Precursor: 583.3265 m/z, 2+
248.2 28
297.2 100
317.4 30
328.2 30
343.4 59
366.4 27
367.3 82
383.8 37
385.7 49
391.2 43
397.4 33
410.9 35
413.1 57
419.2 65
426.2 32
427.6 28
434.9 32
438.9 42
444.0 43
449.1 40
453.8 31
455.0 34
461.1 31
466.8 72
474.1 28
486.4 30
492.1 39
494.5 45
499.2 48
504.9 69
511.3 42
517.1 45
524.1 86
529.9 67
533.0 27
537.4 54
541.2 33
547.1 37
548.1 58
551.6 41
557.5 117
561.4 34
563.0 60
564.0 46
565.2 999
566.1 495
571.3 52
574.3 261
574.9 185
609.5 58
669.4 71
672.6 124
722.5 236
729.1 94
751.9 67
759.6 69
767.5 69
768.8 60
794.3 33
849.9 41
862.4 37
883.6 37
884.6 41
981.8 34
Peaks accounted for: y3 +VLR[Label:13C(6)15N(4)] 397.4, y4 +P 494.5, y5 +D 609.5, y6 +L 722.5, b6 557.5, b7 +D 672.6, prec-H2O(2+) 574.3
Best candidate: DSAGLLDPVLR[Label:13C(6)15N(4)] (95%)
Mods: a heavy SILAC label on R11
Mass error: +0.5 ppm
Cleavages seen: 4 of 10
Protein: Large ribosomal subunit protein uL4m (Mrpl4, Q9DCU6)
Residues: 39-49
Protein's organism: Mus musculus
Neutral mass: 1164.638 Da

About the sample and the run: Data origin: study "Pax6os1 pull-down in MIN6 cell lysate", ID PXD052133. Sample from Mus musculus. Streptavidin-aptamer tagged RNA bait on streptavidin beads, incubated with SILAC MIN6 lysate (heavy: Pax6os1; light: Slc16a1 3' UTR control), biotin elution; Orbitrap Fusion LC-MS/MS. Sample details: strain: MIN6; material: cell lysate; treatment: RNA pull-down; bait: Pax6os1 (heavy) mixed with Slc16a1 3' UTR control (light). Cleaved with trypsin. Instrument: Orbitrap Fusion (fragmentation by CID). Low-resolution MS/MS; allow 0.5 m/z on fragment masses.